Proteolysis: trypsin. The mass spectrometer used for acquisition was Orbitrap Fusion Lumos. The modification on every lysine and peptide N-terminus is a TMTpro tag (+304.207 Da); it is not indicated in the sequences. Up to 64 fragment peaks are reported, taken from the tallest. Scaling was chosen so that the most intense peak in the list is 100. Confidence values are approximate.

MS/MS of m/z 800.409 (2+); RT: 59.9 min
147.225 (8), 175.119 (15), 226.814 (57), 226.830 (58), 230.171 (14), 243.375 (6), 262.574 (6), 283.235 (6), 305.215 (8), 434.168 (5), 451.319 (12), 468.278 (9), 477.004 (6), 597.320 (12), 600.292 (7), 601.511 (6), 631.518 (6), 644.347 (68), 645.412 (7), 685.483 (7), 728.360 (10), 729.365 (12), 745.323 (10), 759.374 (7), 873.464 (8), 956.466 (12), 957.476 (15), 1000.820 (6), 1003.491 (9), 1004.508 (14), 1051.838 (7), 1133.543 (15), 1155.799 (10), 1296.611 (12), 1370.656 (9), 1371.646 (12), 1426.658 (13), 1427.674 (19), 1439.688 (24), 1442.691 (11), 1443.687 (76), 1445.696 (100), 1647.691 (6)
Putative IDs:
1. YEMIDANGNLR [99%]
Calculated monoisotopic mass: 1598.8047 Da; Matched intensity: 20%; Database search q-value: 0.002; Residues whose order the peaks leave open: A6-L10
Marked peaks:
  175.119 y1
  305.215 cleaved tag
  468.278 b1
  597.320 b2
  644.347 y6
  728.360 b3
  759.374 y7
  956.466 b5
  1003.491 y9